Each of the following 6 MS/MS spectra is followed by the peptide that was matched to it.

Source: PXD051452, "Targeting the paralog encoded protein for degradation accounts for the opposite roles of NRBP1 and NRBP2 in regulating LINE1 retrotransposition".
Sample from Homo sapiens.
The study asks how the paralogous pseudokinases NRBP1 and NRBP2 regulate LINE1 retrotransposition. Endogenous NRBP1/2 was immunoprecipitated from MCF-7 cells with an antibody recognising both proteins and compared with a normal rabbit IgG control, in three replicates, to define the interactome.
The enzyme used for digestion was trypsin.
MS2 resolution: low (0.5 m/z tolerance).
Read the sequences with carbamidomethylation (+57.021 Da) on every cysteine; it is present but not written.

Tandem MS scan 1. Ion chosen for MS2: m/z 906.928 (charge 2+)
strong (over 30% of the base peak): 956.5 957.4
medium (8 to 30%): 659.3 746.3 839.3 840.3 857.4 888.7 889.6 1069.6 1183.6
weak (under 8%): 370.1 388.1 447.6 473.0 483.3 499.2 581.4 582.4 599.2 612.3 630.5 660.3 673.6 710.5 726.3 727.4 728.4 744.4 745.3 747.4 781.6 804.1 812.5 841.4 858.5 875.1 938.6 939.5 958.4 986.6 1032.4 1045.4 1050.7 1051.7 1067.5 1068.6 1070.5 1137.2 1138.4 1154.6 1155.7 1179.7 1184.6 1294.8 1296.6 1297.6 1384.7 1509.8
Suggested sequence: EEEELNLPISPEEER (99%)
Modified residues: none | Calculated mass: 1811.8425 Da
Identified fragments:
499.2  b4-H2O
612.3  b5-H2O
659.3  y5
660.3  y5 isotope
727.4  b6-NH3
728.4  b6-NH3 isotope
744.4  b6
745.3  b6 isotope
746.3  y6
747.4  y6 isotope
839.3  b7-H2O
857.4  b7
858.5  b7 isotope
956.5  y8
957.4  y8 isotope
1067.5  b9
1068.6  b9 isotope
1069.6  y9
1070.5  y9 isotope
1154.6  b10
1155.7  b10 isotope
1183.6  y10
1184.6  y10 isotope

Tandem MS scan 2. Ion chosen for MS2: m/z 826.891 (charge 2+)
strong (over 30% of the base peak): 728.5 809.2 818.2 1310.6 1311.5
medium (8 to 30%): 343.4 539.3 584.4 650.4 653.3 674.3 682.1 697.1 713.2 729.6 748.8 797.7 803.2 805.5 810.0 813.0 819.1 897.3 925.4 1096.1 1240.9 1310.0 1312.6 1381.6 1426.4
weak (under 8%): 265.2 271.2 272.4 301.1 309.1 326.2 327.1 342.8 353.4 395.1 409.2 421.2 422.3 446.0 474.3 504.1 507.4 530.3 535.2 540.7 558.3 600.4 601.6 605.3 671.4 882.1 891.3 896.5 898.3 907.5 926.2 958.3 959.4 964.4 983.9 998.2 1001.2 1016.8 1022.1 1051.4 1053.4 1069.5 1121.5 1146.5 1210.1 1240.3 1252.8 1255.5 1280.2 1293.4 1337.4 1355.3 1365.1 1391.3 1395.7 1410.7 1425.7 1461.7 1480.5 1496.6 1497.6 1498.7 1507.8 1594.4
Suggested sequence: RADAGSHTEGSPSQPR (99%)
Modified residues: none | Calculated mass: 1651.7663 Da
Identified fragments:
326.2  b3-NH3
530.3  a6
539.3  y10-H2O++
558.3  b6
584.4  y5
671.4  y6
728.5  y7
729.6  y7 isotope
748.8  y15++
818.2  prec-H2O++
907.5  b9-H2O
925.4  b9
926.2  b9 isotope
964.4  b10-H2O
1069.5  b11
1310.6  y13
1311.5  y13 isotope
1381.6  b14
1425.7  y14
1461.7  b15-NH3
1496.6  y15

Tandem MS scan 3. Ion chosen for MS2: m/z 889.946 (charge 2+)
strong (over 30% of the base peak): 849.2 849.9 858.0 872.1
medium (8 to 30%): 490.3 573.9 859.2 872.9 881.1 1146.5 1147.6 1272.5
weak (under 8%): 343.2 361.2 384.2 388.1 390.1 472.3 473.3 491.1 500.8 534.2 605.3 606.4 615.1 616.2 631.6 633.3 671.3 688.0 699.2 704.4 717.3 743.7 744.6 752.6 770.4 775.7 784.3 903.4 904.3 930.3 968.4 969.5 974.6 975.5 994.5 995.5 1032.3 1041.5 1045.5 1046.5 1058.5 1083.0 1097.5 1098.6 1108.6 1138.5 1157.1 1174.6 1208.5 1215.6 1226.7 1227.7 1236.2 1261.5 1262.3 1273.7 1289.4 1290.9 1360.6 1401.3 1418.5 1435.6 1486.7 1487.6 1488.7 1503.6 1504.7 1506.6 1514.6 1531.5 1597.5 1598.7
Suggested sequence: QM[Oxidation]ELDTAAAKVDELTK (99%)
Modified residues: oxidation on M2 | Calculated mass: 1777.8768 Da
Identified fragments:
388.1  b3-NH3
472.3  y4-H2O
490.3  y4
491.1  y4 isotope
573.9  y11++
615.1  b5-H2O
631.6  y12++
633.3  b5
688.0  y13++
704.4  y6
717.3  b6-NH3
752.6  y14++
881.1  prec-H2O++
903.4  y8
904.3  y8 isotope
930.3  b9-NH3
974.6  y9
975.5  y9 isotope
1045.5  y10
1046.5  y10 isotope
1146.5  y11
1147.6  y11 isotope
1272.5  b12-NH3
1486.7  y14-NH3
1487.6  y14-NH3 isotope

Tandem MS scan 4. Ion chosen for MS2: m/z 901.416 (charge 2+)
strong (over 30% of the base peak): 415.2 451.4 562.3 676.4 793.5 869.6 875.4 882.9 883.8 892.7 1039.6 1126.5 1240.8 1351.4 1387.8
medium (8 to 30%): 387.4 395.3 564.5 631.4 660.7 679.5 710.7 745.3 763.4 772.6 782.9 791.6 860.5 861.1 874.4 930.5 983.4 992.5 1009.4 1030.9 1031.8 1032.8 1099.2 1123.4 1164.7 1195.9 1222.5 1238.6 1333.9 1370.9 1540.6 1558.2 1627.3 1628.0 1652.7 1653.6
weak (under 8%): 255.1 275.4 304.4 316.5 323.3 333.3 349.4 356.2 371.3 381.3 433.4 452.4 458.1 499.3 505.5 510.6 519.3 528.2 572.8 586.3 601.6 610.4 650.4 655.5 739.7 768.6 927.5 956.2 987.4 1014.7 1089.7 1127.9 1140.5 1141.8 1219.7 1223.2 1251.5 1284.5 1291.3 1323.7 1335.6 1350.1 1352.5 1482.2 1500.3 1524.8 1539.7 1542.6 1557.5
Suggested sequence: VYKCQGGSCLSRACR (90%)
Modified residues: only the fixed ones | Calculated mass: 1800.8182 Da
Identified fragments:
562.3  y4
631.4  y5-H2O
679.5  b5
745.3  y6-NH3
793.5  b7
892.7  prec-H2O++
992.5  y8-NH3
1009.4  y8
1123.4  y10
1222.5  b11-H2O
1240.8  b11
1251.5  y11
1539.7  y13
1628.0  b14

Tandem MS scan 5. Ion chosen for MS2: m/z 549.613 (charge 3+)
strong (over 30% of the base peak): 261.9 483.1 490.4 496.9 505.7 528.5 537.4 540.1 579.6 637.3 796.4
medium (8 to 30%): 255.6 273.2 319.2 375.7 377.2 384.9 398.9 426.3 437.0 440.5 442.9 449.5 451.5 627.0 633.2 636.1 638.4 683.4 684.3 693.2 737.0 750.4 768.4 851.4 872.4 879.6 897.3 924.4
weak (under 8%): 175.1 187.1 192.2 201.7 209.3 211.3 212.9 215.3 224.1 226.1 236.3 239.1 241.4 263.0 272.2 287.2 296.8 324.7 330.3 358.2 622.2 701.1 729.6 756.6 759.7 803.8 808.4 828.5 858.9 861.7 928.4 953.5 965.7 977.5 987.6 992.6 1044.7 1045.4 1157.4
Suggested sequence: DLM[Oxidation]HGLITLM[Oxidation]LDSR (99%)
Modified residues: oxidation on M3 and oxidation on M10 | Calculated mass: 1645.8168 Da
Identified fragments:
175.1  y1
261.9  y2
319.2  y5++
358.2  b3-H2O
375.7  y6++
377.2  y3
398.9  b7++
426.3  y7++
440.5  b8-H2O++
449.5  b8++
483.1  y8++
490.4  y4
496.9  b9-H2O++
505.7  b9++
579.6  b10++
627.0  b11-H2O++
636.1  b11++
637.3  y5
638.4  y5 isotope
683.4  b6
684.3  b12-H2O++
693.2  b12++
737.0  b13++
750.4  y6
796.4  b7
851.4  y7
897.3  b8
992.6  b9-H2O
1157.4  b10

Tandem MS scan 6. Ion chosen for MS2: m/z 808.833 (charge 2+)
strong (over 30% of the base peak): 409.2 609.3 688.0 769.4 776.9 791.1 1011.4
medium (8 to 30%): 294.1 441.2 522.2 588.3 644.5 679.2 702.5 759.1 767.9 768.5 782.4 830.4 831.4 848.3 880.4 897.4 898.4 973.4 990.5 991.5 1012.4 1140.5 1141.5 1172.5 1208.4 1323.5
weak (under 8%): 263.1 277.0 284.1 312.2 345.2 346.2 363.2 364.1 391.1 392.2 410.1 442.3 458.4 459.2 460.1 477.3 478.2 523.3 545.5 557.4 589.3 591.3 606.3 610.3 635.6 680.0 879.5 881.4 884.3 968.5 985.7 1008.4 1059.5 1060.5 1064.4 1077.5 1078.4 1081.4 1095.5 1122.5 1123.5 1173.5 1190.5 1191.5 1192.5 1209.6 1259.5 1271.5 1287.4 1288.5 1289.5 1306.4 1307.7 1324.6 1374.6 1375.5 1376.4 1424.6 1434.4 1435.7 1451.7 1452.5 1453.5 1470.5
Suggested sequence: ELSM[Oxidation]ENQCSLDM[Oxidation]K (99%)
Modified residues: oxidation on M4 and oxidation on M12 | Calculated mass: 1615.6528 Da
Identified fragments:
294.1  y2
312.2  b3-H2O
391.1  y3-H2O
409.2  y3
410.1  y3 isotope
459.2  b4-H2O
460.1  b4-H2O isotope
477.3  b4
522.2  y4
523.3  y4 isotope
588.3  b5-H2O
589.3  b5-H2O isotope
591.3  y5-H2O
606.3  b5
609.3  y5
610.3  y5 isotope
644.5  y10++
688.0  y11++
769.4  y6
830.4  b7-H2O
848.3  b7
880.4  y7-NH3
881.4  y7-NH3 isotope
897.4  y7
898.4  y7 isotope
1008.4  b8
1011.4  y8
1012.4  y8 isotope
1077.5  b9-H2O
1078.4  b9-NH3
1095.5  b9
1122.5  y9-H2O
1140.5  y9
1141.5  y9 isotope
1190.5  b10-H2O
1208.4  b10
1209.6  b10 isotope
1306.4  b11-NH3
1323.5  b11
1324.6  b11 isotope
1374.6  y11
1452.5  b12-H2O
1470.5  b12